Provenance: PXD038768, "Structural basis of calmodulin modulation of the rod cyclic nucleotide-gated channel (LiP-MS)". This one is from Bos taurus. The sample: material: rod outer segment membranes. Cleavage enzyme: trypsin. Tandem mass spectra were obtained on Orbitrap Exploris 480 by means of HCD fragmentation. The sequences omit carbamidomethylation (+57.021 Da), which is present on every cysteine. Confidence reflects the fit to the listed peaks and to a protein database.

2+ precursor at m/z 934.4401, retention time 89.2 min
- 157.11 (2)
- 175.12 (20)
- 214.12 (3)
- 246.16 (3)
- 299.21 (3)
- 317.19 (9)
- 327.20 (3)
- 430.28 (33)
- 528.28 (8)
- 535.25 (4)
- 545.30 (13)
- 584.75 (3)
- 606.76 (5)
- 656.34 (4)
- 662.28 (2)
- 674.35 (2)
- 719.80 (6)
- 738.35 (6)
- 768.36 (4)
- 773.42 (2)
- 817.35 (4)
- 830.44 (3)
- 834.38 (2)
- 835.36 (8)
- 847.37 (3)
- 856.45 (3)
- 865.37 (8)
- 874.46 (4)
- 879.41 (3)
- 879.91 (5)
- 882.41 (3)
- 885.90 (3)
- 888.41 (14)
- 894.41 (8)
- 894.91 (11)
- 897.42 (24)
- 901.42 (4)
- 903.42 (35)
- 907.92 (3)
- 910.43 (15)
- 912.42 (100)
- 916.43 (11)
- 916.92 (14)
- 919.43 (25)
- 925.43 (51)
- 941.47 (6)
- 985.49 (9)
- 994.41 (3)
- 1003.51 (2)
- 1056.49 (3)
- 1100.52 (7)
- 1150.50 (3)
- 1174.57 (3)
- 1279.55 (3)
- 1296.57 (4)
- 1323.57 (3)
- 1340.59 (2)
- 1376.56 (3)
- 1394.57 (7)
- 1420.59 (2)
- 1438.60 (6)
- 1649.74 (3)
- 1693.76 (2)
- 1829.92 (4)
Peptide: GVGIISEGNETVEDIAAR + a calcium ion in place of two protons (+37.947 Da) (site open)
P(correct): 90%
Neutral mass: 1866.866 Da
Peak annotations: 175.12 y1 | 246.16 y2 | 317.19 y3 | 430.28 y4 | 545.30 y5 | 674.35 y6 | 773.42 y7 | 874.46 y8 | 1003.51 y9 | 1174.57 y11 | 214.12 b3 | 327.20 b4 | 865.37 b9 | 994.41 b10 | 1323.57 b13 | 1438.60 b14 | 1693.76 b17 | 157.11 y1-H2O | 528.28 y5-NH3 | 656.34 y6-H2O | 856.45 y8-H2O | 985.49 y9-H2O | 1100.52 y10-NH3 | 662.28 y12-H2O^2+ | 897.42 y17-NH3^2+ | 1420.59 b14-H2O | 299.21 a4 | 925.43 precursor-H2O^2+